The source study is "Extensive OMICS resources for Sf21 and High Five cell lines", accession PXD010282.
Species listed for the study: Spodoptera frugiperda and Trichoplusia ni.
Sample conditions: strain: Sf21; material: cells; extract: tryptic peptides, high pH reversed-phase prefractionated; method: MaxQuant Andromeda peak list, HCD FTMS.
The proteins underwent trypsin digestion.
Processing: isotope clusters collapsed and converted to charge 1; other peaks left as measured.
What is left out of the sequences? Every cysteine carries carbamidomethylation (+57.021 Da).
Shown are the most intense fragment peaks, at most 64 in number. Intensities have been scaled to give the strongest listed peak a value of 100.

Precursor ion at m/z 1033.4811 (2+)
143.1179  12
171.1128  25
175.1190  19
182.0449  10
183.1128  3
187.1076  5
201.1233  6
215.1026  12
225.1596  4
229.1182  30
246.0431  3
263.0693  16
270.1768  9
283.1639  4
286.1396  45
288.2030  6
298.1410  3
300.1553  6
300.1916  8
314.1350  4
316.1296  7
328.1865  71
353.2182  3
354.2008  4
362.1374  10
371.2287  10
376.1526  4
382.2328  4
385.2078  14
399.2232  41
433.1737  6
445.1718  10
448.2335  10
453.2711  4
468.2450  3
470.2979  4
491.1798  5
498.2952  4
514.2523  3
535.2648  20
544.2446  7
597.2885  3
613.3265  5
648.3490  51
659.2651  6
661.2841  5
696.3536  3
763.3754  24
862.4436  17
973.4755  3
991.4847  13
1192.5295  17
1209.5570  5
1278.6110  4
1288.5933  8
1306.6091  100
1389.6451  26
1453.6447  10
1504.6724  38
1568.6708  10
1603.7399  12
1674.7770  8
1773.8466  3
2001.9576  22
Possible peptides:
1. LDVAVDM[+15.9949]PW[+31.9898]EVDLSCLR 90%
Modifications: oxidation on M7 and dioxidation on W9
Molecular formula: C88H140N22O31S2
Theoretical neutral mass: 2064.9496 Da
Share of listed intensity explained: 86%
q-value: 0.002
Observed mass: 2064.948 Da
Stretches of unproven order: L1-D2
Explained peaks:
| m/z | ion |
|---|---|
| 143.1179 | internal VA-CO |
| 171.1128 | internal VA |
| 175.1190 | y1 |
| 187.1076 | internal DV-CO |
| 201.1233 | a2 |
| 215.1026 | internal DV |
| 229.1182 | b2 |
| 263.0693 | internal DM[+15.9949] |
| 286.1396 | internal DVA |
| 288.2030 | y2 |
| 300.1916 | a3 |
| 316.1296 | internal PW[+31.9898] |
| 328.1865 | b3 |
| 362.1374 | internal VDM[+15.9949] |
| 371.2287 | a4 |
| 385.2078 | internal DVAV |
| 399.2232 | b4 |
| 433.1737 | internal AVDM[+15.9949] |
| 445.1718 | internal PW[+31.9898]E |
| 448.2335 | y3 |
| 470.2979 | a5 |
| 498.2952 | b5 |
| 535.2648 | y4 |
| 648.3490 | y5 |
| 659.2651 | internal PW[+31.9898]EVD |
| 696.3536 | b7-CH4SO |
| 763.3754 | y6 |
| 862.4436 | y7 |
| 973.4755 | y8-H2O |
| 991.4847 | y8 |
| 1192.5295 | y9-NH3 |
| 1209.5570 | y9 |
| 1288.5933 | y10-H2O |
| 1306.6091 | y10 |
| 1389.6451 | y11-CH4SO |
| 1453.6447 | y11 |
| 1504.6724 | y12-CH4SO |
| 1568.6708 | y12 |
| 1603.7399 | y13-CH4SO |
| 1674.7770 | y14-CH4SO |
| 1773.8466 | y15-CH4SO |